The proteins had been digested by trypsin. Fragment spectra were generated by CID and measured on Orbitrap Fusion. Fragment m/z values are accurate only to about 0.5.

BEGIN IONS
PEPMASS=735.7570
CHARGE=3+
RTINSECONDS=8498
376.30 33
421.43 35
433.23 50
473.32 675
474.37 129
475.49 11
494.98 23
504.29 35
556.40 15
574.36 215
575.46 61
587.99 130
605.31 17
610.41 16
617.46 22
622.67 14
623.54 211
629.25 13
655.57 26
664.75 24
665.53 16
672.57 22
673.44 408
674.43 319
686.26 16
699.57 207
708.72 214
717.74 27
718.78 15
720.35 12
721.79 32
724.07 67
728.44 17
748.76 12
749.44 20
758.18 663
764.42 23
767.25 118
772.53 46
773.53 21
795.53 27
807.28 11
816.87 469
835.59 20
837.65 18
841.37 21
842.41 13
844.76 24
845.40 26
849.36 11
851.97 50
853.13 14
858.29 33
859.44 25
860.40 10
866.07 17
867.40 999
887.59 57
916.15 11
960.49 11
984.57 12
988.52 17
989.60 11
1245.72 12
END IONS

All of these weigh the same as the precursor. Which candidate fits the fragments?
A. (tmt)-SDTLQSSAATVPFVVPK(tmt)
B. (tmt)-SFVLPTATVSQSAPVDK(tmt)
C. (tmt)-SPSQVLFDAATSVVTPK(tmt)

Choose C, (tmt)-SPSQVLFDAATSVVTPK(tmt).

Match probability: 99%
Fragment annotation: 867.40 b15²⁺; 473.32 y2; 758.18 b13-H2O²⁺; 816.87 b14²⁺; 673.44 y4; 574.36 y3; 708.72 b12-H2O²⁺ or b12-NH3²⁺; 623.54 b10²⁺; 587.99 b9²⁺; 474.37 y2 M+1; 767.25 b13²⁺; 575.46 y3 M+1; 887.59 y15-H2O²⁺; 772.53 y5; 376.30 y1; 773.53 y5 M+1; 841.37 b6; 842.41 b6 M+1